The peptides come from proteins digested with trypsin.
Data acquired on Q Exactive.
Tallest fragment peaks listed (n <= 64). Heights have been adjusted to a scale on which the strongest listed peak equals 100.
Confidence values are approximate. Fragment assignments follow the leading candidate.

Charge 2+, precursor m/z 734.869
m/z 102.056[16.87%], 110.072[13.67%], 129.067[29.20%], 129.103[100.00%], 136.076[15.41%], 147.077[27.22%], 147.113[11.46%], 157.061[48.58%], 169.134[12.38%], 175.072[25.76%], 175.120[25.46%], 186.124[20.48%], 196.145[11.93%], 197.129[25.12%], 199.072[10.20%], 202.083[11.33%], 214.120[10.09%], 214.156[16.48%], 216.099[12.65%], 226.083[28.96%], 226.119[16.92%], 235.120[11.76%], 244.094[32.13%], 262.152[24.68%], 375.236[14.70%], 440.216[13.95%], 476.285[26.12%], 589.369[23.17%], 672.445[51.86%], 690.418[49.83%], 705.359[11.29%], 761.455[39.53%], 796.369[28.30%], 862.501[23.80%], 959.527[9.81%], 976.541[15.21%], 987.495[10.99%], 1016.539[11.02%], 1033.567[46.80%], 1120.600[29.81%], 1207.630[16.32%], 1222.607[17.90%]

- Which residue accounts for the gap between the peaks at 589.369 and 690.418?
  Observed 101.049, residue mass 101.048, matched to threonine (T).

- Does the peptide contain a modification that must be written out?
  None.

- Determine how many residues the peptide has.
  The peptide is 15 residues long.

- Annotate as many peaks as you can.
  [(690.418, "y6"), (157.061, "b2-H2O"), (1033.567, "y10"), (761.455, "y7"), (244.094, "b3-H2O"), (1120.600, "y11"), (147.077, "a2"), (476.285, "y4"), (175.072, "b2"), (175.120, "y1"), (262.152, "y2"), (862.501, "y8"), (589.369, "y5"), (1207.630, "y12"), (976.541, "y9"), (375.236, "y3"), (216.099, "internal NT"), (1016.539, "y10-NH3"), (959.527, "y9-NH3")]

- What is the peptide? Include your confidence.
  SSSSSGNTATLTISR, very high

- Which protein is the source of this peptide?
  Ig-like domain-containing protein (A0A3Q2I2H1), residues 62 to 76.

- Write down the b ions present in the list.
  b2.

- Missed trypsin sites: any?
  Missed cleavages: none.

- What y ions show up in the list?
  y1, y2, y3, y4, y5, y6, y7, y8, y9, y10, y11 and y12.